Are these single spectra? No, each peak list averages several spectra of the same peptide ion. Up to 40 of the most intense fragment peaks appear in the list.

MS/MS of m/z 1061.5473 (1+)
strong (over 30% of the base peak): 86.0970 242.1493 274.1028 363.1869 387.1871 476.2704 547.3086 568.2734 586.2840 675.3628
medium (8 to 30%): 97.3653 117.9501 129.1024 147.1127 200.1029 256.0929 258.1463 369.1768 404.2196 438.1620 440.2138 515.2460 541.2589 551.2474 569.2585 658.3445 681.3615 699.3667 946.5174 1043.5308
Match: DGTLQALSEK (confident)
Elemental formula: C44H76N12O18
Theoretical neutral mass: 1060.5401 Da
Explained intensity: 84%
From protein: L-cystine-binding protein TcyJ (tcyJ, P0AEM9)
Organism: Escherichia coli
Annotated peaks: 147.1127 (y1 +K) | 363.1869 (y3 +SE) | 476.2704 (y4 +L) | 547.3086 (y5 +A) | 675.3628 (y6 +Q) | 946.5174 (y9 +GTL) | 274.1028 (b3 +DGT) | 387.1871 (b4 +L) | 515.2460 (b5 +Q) | 586.2840 (b6 +A) | 699.3667 (b7 +L) | 129.1024 (y1-H2O) | 258.1463 (y2-H2O) | 658.3445 (y6-NH3) | 568.2734 (b6-H2O) | 569.2585 (b6-NH3) | 681.3615 (b7-H2O) | 1043.5308 (precursor-H2O) | 200.1029 (int QA) | 242.1493 (int LQ) | 86.0970 (L/I immonium)

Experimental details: Material from Escherichia coli was analysed. MS/MS fragmentation: HCD.